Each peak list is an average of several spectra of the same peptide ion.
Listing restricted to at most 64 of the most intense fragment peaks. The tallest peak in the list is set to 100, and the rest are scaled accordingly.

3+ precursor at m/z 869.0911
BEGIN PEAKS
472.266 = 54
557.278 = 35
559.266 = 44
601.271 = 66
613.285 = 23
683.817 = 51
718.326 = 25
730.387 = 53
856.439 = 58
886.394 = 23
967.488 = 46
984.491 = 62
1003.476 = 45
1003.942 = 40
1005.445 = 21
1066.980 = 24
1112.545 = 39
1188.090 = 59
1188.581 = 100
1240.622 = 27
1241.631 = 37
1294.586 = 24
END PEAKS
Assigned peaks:
  472.27 y4
  856.44 y7
  984.49 y8
  1112.55 y9
  1240.62 y10
  1188.09 y22(2+)
  601.27 b6
  1005.45 b10
  1294.59 b13
  967.49 y8-NH3
  886.39 b9-H2O
  1188.58 y22(2+) isotope
  1241.63 y10 isotope
Candidates:
1) TEPTTATTTTTSTAQQQQQQLDPK (very likely, 90%)
Modifications: none
Formula: C106H177N31O45
Share of listed intensity explained: 64%
Residues the ladder does not order: T1-E2, P3-A6, T11-T13, L21-K24

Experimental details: The material is from Zea mays. How were the ions fragmented? By CID.